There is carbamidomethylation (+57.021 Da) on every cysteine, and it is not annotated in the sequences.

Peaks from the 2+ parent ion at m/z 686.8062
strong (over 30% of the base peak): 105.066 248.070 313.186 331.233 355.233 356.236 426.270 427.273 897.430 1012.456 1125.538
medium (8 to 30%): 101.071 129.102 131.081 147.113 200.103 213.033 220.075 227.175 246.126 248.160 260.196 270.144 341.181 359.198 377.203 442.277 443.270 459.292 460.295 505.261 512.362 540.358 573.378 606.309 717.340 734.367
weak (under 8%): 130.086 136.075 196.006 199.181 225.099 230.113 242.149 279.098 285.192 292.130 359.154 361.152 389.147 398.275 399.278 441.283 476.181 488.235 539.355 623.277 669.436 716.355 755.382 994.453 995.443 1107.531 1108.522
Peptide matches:
1. SCLDYQTQETK (very strong)
Modifications: only the fixed ones
Molecular formula: C56H89N15O23S
Theoretical neutral mass: 1371.5976 Da
Share of listed intensity explained: 37%
Bonds covered: 9 of 10
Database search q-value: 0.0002
Measured neutral mass: 1371.598 Da
Order taken from the database: S1-C2
Ions assigned: 248.070: b2, 1012.456: y8, 1125.538: y9, 897.430: y7, 606.309: y5, 734.367: y6, 220.075: a2, 147.113: y1, 248.160: y2, 505.261: y4, 101.071: imm Q, 717.340: y6-NH3, 129.102: y1-H2O, 377.203: y3, 476.181: b4, 389.147: internal CLD, 488.235: y4-NH3, 994.453: y8-H2O, 136.075: imm Y, 361.152: b3, 359.154: internal TQE, 716.355: y6-H2O, 1108.522: y9-NH3, 130.086: y1-NH3, 1107.531: y9-H2O

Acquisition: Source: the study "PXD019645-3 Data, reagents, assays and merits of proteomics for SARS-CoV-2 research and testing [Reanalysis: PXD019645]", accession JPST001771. Recorded for this sample: material: cells. For digestion, trypsin was used. Spectrometer: Orbitrap Fusion Lumos.